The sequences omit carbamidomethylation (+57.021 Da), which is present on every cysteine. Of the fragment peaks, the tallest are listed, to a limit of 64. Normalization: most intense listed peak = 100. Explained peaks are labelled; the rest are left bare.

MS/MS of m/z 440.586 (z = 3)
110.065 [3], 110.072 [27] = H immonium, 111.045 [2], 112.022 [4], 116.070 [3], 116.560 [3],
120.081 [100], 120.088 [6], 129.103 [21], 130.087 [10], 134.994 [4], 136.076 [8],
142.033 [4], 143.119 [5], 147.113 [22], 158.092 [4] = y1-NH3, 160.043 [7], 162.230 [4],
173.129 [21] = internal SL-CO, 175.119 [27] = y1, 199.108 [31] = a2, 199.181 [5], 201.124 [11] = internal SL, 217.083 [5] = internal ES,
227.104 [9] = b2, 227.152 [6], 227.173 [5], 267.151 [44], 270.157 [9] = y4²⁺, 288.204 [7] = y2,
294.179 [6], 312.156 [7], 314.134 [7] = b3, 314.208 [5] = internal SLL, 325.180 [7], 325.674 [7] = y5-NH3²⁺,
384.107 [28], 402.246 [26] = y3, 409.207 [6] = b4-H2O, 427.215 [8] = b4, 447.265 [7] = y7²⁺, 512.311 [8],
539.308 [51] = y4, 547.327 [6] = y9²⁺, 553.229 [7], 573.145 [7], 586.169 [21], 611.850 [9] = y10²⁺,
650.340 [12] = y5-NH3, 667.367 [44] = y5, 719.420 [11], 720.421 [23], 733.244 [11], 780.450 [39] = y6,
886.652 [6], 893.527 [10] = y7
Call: PESLLLQHNLR 0.99
Molecular formula: C58H98N18O17 | Calculated monoisotopic mass: 1318.7357 Da | Bond coverage: 10 of 10 | Observed mass: 1318.736 Da | Stretches of unproven order: none

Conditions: This sample is of Homo sapiens origin. The data were collected using HCD fragmentation.